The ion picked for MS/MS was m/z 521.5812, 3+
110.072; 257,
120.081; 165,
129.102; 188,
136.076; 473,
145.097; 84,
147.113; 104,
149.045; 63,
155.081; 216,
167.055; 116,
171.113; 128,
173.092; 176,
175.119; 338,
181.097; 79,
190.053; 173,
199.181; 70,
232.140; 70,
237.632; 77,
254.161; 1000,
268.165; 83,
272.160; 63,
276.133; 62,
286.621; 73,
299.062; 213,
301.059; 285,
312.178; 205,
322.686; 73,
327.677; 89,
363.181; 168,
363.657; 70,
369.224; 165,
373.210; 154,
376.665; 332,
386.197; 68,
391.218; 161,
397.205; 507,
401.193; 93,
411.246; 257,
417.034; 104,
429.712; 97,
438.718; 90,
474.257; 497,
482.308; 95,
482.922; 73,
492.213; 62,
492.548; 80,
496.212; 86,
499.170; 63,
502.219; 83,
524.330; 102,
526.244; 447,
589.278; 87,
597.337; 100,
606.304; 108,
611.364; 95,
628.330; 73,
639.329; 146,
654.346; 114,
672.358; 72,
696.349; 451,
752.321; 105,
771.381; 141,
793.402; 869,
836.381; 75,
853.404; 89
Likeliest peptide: RPHT(ph)PTPGIYMGR
Probability correct: 99%
Other contenders: none found
PTMs: phosphorylation on T4
Elemental formula: C65H104N21O20PS
Precursor mass error: -0.5 ppm
Intensity explained: 60%
Backbone bonds with an ion: 10 of 12
Protein match: Transformer-2 protein homolog beta (TRA2B, P62995)
Location: 198-210
Protein's organism: Homo sapiens
Observed mass: 1561.722 Da
Residues the ladder does not order: R1-P2, P5-T6
Labelled peaks: [(175.12, "y1"), (232.14, "y2"), (363.18, "y3"), (526.24, "y4"), (639.33, "y5"), (696.35, "y6"), (793.40, "y7"), (397.21, "y7^2"), (254.16, "b2"), (391.22, "b3"), (286.62, "b4^2"), (606.30, "y11-H3PO4^2"), (373.21, "b3-H2O"), (474.26, "b4-H3PO4"), (237.63, "b4-H3PO4^2"), (672.36, "b6-H3PO4"), (752.32, "b6-H2O"), (376.67, "b6-H2O^2"), (155.08, "int. PG"), (171.11, "int. GI"), (268.17, "int. PGI"), (110.07, "imm H"), (136.08, "imm Y")]

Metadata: Taxon: Homo sapiens. Conditions of this sample: strain: MCF7; material: exosomes. These spectra were measured on Q Exactive.